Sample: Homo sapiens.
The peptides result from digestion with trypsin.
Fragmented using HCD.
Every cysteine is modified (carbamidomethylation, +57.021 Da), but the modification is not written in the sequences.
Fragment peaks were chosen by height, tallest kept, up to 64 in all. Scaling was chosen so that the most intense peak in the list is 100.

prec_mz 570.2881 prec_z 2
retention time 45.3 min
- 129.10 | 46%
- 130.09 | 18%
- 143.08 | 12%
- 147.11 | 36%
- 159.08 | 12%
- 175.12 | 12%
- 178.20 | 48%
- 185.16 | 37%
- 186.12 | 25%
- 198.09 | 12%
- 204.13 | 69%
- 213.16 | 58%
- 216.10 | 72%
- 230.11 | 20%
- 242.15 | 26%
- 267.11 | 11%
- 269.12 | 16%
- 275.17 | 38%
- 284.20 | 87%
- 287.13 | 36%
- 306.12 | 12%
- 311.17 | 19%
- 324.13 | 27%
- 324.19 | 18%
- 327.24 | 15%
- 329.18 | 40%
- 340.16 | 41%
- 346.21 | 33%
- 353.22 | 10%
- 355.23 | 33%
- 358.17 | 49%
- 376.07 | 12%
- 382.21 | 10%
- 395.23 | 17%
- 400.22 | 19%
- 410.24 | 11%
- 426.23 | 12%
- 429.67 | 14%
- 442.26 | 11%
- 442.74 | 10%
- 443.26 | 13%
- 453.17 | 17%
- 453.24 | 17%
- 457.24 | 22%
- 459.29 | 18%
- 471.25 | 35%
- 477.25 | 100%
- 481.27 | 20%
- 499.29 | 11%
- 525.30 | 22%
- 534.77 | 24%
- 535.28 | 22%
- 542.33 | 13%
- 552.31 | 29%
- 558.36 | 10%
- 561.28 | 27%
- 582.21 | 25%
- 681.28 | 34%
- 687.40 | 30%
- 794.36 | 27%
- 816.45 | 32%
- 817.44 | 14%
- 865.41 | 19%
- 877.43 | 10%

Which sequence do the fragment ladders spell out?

The precursor sits at m/z 570.2881 with charge 2+, so the neutral mass is 1138.562 Da.

y ladder as read from the C-terminus, with water plus a proton (19.018) as the base:
y1 147.11: +128.09 = K
y2 204.13: +57.02 = G
y3 275.17: +71.04 = A
y4 346.21: +71.04 = A
y5 459.29: +113.08 = L/I
y6 558.36: +99.07 = V
y7 687.40: +129.04 = E
y8 816.45: +129.05 = E
From: last y ion; to: whole peptide (MH+); difference: 323.12 = possibly H + W

Reading the b ions from the N-terminus, with a proton (1.007) as the start:
b ion 324.13: +323.12 = possibly H + W
b ion 453.17: +129.04 = E
b ion 582.21: +129.04 = E
b ion 681.28: +99.07 = V
b ion 794.36: +113.08 = L/I
b ion 865.41: +71.05 = A
From the last b ion to the whole peptide (MH+, less water): 256.15 = possibly K + Q

What the steps support is [323.12 Da]EEVLAAGK; they leave the rest open. I and L are not distinguished.

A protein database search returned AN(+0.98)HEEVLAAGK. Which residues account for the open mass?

323.12 = AN(+0.98)H (calculated 323.123)
Total: 1138.562 Da calculated, 1138.562 Da from the precursor.

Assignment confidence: very strong
Assigned peaks: y1-H2O = 129.10 | y1-NH3 = 130.09 | internal AA = 143.08 | y1 = 147.11 | a2 = 159.08 | internal VL-CO = 185.16 | y2-H2O = 186.12 | y2 = 204.13 | internal VL = 213.16 | internal HE = 267.11 | y3 = 275.17 | internal VLA = 284.20 | b3-H2O = 306.12 | b3 = 324.13 | y4-NH3 = 329.18 | y4 = 346.21 | internal VLAA = 355.23 | y5-NH3 = 442.26 | b4 = 453.17 | y5 = 459.29 | y9++ = 477.25 | y10++ = 534.77 | y6 = 558.36 | precursor-H2O++ = 561.28 | b5 = 582.21 | b6 = 681.28 | y7 = 687.40 | b7 = 794.36 | y8 = 816.45 | b8 = 865.41